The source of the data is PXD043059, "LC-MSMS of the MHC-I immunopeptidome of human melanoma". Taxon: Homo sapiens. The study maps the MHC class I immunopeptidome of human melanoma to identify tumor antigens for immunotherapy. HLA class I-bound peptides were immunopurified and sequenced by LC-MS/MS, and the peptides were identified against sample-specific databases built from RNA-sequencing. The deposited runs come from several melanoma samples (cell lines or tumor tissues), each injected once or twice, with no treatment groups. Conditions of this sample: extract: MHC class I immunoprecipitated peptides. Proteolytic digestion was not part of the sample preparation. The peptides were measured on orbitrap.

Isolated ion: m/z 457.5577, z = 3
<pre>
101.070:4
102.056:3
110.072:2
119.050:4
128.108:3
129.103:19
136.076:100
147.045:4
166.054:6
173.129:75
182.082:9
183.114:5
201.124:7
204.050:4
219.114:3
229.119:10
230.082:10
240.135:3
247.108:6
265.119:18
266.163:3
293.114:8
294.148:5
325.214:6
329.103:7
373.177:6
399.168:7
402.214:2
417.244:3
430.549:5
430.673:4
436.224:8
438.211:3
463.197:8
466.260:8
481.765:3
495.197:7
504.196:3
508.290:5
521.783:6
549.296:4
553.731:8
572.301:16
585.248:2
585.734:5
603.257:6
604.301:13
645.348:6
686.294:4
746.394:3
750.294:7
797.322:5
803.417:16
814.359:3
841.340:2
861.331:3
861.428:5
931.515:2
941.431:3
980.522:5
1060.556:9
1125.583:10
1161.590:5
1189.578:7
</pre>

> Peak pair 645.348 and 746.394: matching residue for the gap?
Observed 101.046, residue mass 101.048, matched to threonine (T).

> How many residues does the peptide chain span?
11 residues long.

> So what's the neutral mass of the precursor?
Mass (neutral) 1369.651 Da, computed as (m/z − 1.00728) × 3.

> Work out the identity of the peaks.
y1 182.082 | y4 508.290 | y5 645.348 | y6 746.394 | y7 803.417 | y7^2+ 402.214 | y8 931.515 | y8^2+ 466.260 | y9 1060.556 | y10^2+ 604.301 | b10 1189.578 | y10-64^2+ 572.301 | b2-64 247.108 | b10-64 1125.583 | a10 1161.590 | precursor-64^3+ 436.224 | E immonium 102.056 | H immonium 110.072 | Y immonium 136.076

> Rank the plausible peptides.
{"YM(ox)EKGTHRGLY": "99%"}